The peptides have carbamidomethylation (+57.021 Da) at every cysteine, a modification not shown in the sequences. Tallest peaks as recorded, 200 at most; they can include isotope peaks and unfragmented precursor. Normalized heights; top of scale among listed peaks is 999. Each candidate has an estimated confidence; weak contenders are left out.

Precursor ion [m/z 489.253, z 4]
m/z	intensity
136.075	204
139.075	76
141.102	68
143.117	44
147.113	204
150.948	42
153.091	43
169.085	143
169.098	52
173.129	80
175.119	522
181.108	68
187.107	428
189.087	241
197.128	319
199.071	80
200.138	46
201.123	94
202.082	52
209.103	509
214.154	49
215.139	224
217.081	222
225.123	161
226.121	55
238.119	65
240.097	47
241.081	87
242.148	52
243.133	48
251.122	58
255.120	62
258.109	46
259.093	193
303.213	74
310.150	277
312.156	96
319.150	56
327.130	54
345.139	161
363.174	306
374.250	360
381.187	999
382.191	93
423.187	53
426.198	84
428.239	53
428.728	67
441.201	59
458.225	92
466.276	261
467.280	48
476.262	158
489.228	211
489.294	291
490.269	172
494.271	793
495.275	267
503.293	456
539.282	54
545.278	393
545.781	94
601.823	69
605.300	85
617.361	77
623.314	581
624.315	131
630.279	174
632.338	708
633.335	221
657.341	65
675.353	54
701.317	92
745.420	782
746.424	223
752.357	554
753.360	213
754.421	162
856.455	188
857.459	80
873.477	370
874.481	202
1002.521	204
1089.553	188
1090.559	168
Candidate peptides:
1. HATALEELSEQLEQ(deam)AKR	high, 99%
PTMs: deamidation on Q14
Formula: C82H136N24O31
Matched intensity: 78%
Backbone bonds with an ion: 15 of 16
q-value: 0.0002
Source protein: Myosin-10 (Myh10, Q61879)
Location: 1201-1217
Taxon: Mus musculus
Stretches of unproven order: H1-A2
Ions assigned: y1 175.119, y2 303.213, y3 374.250, y4 503.293, y5 632.338, y6 745.420, y7 873.477, y8 1002.521, y9 1089.553, y9^2 545.278, y10^2 601.823, b2 209.103, b3 310.150, b4 381.187, b5 494.271, b6 623.314, b7 752.357, y7-NH3 856.455, y7-H2O^2 428.239, y7-NH3^2 428.728, y11-H2O^2 657.341, b4-H2O 363.174, b5-H2O 476.262, a2 181.108, a5 466.276, internal-LS-CO 173.129, internal-SE-CO 189.087, internal-SE-H2O 199.071, internal-AK 200.138, internal-LS 201.123, internal-QL-CO 214.154, internal-LE-CO 215.139, internal-SE 217.081, internal-LE-H2O 225.123, internal-EQ-H2O 240.097, internal-EE-H2O 241.081, internal-QL 242.148, internal-LE 243.133, internal-EQ 258.109, internal-EE 259.093, internal-SEQ-H2O 327.130, internal-SEQ 345.139, internal-LSEQ 458.225, b4 iso1 382.191, a5 iso1 467.280, b5 iso1 495.275, y9^2 iso1 545.781, b6 iso1 624.315, y5 iso1 633.335, y6 iso1 746.424, b7 iso1 753.360, y7-NH3 iso1 857.459, y7 iso1 874.481, y9 iso1 1090.559

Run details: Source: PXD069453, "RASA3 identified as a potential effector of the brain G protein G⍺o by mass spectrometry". Sample organism: Mus musculus. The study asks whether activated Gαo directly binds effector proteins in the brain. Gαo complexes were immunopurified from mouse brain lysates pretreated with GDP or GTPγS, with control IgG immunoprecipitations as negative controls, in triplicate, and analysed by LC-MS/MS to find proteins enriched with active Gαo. Whole brain lysate pretreated with GDP or GTPγS; anti-Gαo or control IgG crosslinked-bead IP; short SDS-PAGE gel plug, in-gel trypsin digestion; nanoACQUITY UPLC C18, Q Exactive Plus DDA HCD. Proteins were proteolysed with trypsin. Instrument used: Q Exactive Plus.